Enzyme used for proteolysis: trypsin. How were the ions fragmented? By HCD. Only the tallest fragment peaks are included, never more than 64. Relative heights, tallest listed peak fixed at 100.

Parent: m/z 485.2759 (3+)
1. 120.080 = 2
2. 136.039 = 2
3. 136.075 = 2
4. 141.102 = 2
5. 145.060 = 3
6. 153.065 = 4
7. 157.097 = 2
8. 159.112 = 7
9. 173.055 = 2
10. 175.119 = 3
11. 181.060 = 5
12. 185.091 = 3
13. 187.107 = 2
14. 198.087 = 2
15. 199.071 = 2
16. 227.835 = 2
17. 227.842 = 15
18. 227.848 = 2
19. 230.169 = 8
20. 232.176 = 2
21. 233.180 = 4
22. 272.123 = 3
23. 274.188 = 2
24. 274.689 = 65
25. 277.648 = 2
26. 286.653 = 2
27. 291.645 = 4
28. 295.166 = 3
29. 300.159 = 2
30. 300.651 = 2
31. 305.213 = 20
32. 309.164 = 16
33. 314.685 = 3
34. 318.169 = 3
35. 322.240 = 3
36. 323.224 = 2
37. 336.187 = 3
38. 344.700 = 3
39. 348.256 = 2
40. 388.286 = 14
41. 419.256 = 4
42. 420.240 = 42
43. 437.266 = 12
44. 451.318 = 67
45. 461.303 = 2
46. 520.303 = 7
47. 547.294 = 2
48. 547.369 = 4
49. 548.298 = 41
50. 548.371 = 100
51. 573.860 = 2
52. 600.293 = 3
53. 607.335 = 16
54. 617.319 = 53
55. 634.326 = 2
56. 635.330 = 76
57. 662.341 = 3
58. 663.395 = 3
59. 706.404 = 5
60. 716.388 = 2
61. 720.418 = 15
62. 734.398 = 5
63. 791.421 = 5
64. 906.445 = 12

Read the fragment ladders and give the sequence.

A precursor at m/z 485.2759 with charge 3+ means a neutral mass of 1452.806 Da.

y ladder, read from the C-terminal end, beginning with water plus a proton (19.018):
y1 451.318: +432.300 = K(+304.21)
y2 548.371: +97.053 = P
y3 663.395: +115.024 = D
y4 720.418: +57.023 = G
From the last y ion up to MH+: 733.40 = residues not identified by this step

b fragments, read from the N-terminus, starting with one proton (1.007):
b1 420.240: +419.233 = D with the terminal +304.21
b2 548.298: +128.058 = Q
b3 635.330: +87.032 = S
b4 734.398: +99.068 = V
b5 791.421: +57.023 = G
b6 906.445: +115.024 = D
Mass difference, last b ion to MH+ minus H2O: 529.36 = possibly K(+304.21) + P

The spectrum is assigned to [TMTpro]-DQSVGDPK[TMTpro], calculated mass 1452.807 Da.

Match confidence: 99%
Annotation:
| m/z | ion |
|---|---|
| 451.318 | y1 |
| 548.371 | y2 |
| 274.689 | y2^2 |
| 663.395 | y3 |
| 720.418 | y4 |
| 420.240 | b1 |
| 548.298 | b2 |
| 635.330 | b3 |
| 734.398 | b4 |
| 791.421 | b5 |
| 906.445 | b6 |
| 617.319 | b3-18 |
| 716.388 | b4-18 |
| 520.303 | a2 |
| 607.335 | a3 |
| 706.404 | a4 |
| 145.060 | internal GD-28 |
| 157.097 | internal VG |
| 159.112 | internal SV-28 |
| 173.055 | internal GD |
| 187.107 | internal SV |
| 272.123 | internal VGD |
| 305.213 | whole tag |